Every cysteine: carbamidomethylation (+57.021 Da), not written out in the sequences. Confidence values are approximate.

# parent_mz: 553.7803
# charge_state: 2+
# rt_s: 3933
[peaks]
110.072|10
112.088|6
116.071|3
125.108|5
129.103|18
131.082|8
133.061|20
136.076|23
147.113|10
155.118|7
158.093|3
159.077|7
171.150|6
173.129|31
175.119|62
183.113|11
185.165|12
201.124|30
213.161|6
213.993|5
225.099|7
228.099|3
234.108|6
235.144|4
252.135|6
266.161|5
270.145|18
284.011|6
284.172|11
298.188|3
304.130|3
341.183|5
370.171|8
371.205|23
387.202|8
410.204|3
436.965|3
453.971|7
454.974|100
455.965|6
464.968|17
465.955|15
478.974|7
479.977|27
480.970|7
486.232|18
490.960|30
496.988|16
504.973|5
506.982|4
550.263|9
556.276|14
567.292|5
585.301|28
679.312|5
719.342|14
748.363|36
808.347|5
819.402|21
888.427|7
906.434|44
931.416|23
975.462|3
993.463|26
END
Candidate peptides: {"LSSAYVDSHK": "firm, 99%"}
Mods: none
Calculated mass: 1105.5404 Da
Mass error: +5.1 ppm
Explained intensity: 45%
Source protein: Small ribosomal subunit protein mS27 (MRPS27, Q92552)
Protein positions: 30-39
Protein's organism: Homo sapiens
Neutral mass: 1105.546 Da
Order taken from the database: none
Interpreted peaks: {"110.072": "immonium H", "129.103": "y1-H2O", "131.082": "SA-CO internal", "136.076": "immonium Y", "147.113": "y1", "159.077": "SA internal", "173.129": "a2", "183.113": "b2-H2O", "201.124": "b2", "225.099": "SH internal", "266.161": "y2-H2O", "270.145": "b3-H2O", "284.172": "y2", "341.183": "b4-H2O", "371.205": "y3", "410.204": "y7(2+)", "486.232": "y4", "567.292": "y5-H2O", "585.301": "y5", "748.363": "y6", "819.402": "y7", "888.427": "y8-H2O", "906.434": "y8", "975.462": "y9-H2O", "993.463": "y9"}

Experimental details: The sample was sourced from Homo sapiens. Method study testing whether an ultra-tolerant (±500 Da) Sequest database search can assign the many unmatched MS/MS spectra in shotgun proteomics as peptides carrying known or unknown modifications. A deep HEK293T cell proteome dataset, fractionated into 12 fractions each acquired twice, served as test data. Sample details: strain: HEK293T; material: cells; method: Q Exactive, data-dependent MS/MS. These are HCD spectra.